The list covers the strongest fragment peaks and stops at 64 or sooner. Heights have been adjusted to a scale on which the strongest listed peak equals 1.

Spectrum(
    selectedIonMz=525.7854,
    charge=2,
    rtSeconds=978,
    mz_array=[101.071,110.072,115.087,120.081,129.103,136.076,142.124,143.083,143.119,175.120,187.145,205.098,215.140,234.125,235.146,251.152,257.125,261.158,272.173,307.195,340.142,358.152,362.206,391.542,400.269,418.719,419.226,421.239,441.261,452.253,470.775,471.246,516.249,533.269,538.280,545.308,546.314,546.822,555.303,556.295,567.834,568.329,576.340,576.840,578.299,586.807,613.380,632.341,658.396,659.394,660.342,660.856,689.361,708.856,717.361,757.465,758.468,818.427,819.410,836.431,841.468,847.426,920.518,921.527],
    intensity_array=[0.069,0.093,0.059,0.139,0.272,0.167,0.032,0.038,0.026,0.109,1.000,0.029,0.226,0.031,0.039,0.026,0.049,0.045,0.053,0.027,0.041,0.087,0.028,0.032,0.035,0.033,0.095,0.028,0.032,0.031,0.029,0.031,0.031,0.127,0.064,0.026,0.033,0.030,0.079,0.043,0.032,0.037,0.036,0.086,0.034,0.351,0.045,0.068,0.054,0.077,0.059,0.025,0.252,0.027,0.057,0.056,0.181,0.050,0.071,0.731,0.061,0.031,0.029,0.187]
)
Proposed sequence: TIFGVNGTNK 99%
Molecular formula: C46H75N13O15; Share of listed intensity explained: 52%; Bonds covered: 7 of 9; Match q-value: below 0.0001; From protein: PIN domain protein (DEACI_1935, A0A8S0XBJ9); Observed mass: 1049.556 Da; Stretches of unproven order: T1-I2, N9-K10
What each peak is:
- 261.16: y2 +NK
- 533.27: y5 +NGT
- 836.43: y8 +FGV
- 418.72: y8(2+)
- 215.14: b2 +TI
- 362.21: b3 +F
- 419.23: b4 +G
- 632.34: b6 +VN
- 689.36: b7 +G
- 129.10: y1-18
- 516.25: y5-17
- 818.43: y8-18
- 819.41: y8-17
- 187.15: a2
- 205.10: int FG
- 120.08: imm F
Another precursor seems to contribute: GYHLYVGGNGGVKPR, charge 3, m/z 525.28; its peaks: y1 175.12, y2 272.17, b3 358.15, y3 400.27, y6 613.38, y9 841.47

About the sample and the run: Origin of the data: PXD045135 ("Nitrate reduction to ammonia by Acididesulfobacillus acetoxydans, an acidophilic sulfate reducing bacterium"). The sample material stems from Acididesulfobacillus acetoxydans. Recorded for this sample: strain: DSM 29876; material: cells; medium: anoxic basal medium with glycerol and yeast extract; time: mid-exponential phase; treatment: nitrate as electron acceptor (20 mM nitrate). Enzyme used for proteolysis: trypsin. Precursors were fragmented using HCD; instrument: Orbitrap Exploris 480.